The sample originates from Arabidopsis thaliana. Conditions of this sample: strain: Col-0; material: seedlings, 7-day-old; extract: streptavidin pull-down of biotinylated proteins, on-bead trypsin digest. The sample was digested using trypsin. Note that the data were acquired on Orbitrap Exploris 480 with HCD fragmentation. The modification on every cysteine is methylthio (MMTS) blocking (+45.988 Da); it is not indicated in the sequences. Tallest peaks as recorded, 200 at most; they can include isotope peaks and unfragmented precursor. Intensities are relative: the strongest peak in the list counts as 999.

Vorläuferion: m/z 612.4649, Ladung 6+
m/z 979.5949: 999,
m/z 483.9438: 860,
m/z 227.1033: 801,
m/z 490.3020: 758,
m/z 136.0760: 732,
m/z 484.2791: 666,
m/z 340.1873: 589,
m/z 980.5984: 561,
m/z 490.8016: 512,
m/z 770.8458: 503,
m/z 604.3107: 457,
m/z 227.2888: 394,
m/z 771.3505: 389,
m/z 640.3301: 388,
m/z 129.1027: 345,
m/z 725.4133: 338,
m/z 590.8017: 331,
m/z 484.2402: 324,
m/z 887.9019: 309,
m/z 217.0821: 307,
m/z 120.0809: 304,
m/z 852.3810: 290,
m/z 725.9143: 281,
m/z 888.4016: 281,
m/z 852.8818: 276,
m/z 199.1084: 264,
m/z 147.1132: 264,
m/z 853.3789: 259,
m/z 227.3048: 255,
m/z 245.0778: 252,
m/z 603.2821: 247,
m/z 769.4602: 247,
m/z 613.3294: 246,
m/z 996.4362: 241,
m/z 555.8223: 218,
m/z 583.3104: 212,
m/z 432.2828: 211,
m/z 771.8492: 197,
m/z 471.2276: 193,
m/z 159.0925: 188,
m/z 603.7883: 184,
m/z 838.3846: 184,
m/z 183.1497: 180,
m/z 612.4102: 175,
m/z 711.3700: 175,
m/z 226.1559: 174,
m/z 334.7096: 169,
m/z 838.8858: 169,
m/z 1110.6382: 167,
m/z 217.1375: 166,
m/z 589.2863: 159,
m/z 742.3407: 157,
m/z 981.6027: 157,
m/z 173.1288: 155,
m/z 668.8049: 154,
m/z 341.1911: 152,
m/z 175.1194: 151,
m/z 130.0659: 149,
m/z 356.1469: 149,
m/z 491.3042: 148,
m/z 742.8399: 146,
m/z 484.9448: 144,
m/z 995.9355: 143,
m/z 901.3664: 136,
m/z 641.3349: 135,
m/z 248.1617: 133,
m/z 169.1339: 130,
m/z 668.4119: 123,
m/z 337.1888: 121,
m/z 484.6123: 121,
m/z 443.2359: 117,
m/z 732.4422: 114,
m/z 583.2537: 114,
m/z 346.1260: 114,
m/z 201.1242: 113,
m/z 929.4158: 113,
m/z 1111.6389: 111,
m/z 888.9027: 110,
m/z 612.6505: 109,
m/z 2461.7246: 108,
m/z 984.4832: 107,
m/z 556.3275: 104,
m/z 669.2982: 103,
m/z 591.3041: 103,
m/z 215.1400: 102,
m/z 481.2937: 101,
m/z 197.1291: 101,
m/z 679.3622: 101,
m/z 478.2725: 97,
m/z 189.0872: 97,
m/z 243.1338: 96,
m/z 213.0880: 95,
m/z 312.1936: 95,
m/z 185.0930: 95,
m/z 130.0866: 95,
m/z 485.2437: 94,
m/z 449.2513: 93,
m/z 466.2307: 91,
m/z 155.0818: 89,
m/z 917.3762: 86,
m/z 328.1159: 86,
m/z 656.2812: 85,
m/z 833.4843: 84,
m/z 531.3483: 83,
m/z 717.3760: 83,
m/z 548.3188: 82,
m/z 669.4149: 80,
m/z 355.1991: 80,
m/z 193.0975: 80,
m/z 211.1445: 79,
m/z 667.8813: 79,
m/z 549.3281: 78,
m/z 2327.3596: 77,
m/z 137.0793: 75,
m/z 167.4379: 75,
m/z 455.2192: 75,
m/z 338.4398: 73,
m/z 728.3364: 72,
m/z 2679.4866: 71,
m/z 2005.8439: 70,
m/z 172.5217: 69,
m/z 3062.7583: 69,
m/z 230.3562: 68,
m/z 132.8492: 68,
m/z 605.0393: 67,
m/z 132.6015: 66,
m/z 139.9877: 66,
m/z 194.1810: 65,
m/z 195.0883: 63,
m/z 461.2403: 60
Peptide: KPEEVGAGDQGHMFGYATDETPELMPLTHVLATK
Conf.: 0.98
Molecular formula: C161H249N41O53S2
Calculated monoisotopic mass: 3668.7491 Da
Cleavages seen: 22 of 33
Protein: S-adenosylmethionine synthase 4 (METK4, Q9LUT2)
Taxon: Arabidopsis thaliana
Neutral mass: 3668.746 Da
Order not shown by the fragments: K1-P2, G8-H12, T18-D19, E20-T21, P22-L24, P26-L27, L31-A32
Ions assigned:
F immonium: 120.0809
y1-H2O: 129.1027
y1-NH3: 130.0866
Y immonium: 136.0760
Y immonium M+1: 137.0793
y1: 147.1132
internal PL-CO: 183.1497
internal TD-CO: 189.0872
internal GH: 195.0883
internal LT-H2O: 197.1291
internal TP: 199.1084
internal PL: 211.1445
internal LT: 215.1400
internal TD: 217.0821
b2: 226.1559
internal PE: 227.1033
internal EL: 243.1338
internal DE: 245.0778
y2: 248.1617
internal PLT: 312.1936
internal TDE-H2O: 328.1159
y6++: 334.7096
b3-H2O: 337.1888
internal PEL: 340.1873
internal PEL M+1: 341.1911
internal TDE: 346.1260
b3: 355.1991
internal PEE: 356.1469
y4: 432.2828
internal MPLT: 443.2359
internal PLTH: 449.2513
b4-H2O: 466.2307
internal PELM: 471.2276
y9-H2O++: 481.2937
y13+++: 483.9438
b4: 484.2402
y13+++ M+1: 484.2791
y13+++ M+2: 484.6123
y13+++ M+3: 484.9448
y9++: 490.3020
y9++ M+1: 490.8016
y9++ M+2: 491.3042
y5: 531.3483
internal PLTHV: 548.3188
y10++: 555.8223
y10++ M+1: 556.3275
b5: 583.3104
b12++: 603.2821
b12++ M+1: 603.7883
b6: 640.3301
b6 M+1: 641.3349
y12-H2O++: 667.8813
y6: 668.4119
b13++: 668.8049
y6 M+1: 669.4149
b7: 711.3700
y13++: 725.4133
y13++ M+1: 725.9143
b14++: 742.3407
b14++ M+1: 742.8399
y7: 769.4602
b15++: 770.8458
b15++ M+1: 771.3505
b15++ M+2: 771.8492
b16++: 852.3810
b16++ M+1: 852.8818
b16++ M+2: 853.3789
b17++: 887.9019
b17++ M+1: 888.4016
b17++ M+2: 888.9027
b18-H2O++: 929.4158
y9: 979.5949
y9 M+1: 980.5984
y9 M+2: 981.6027
b19++: 995.9355
b19++ M+1: 996.4362
y10: 1110.6382
y10 M+1: 1111.6389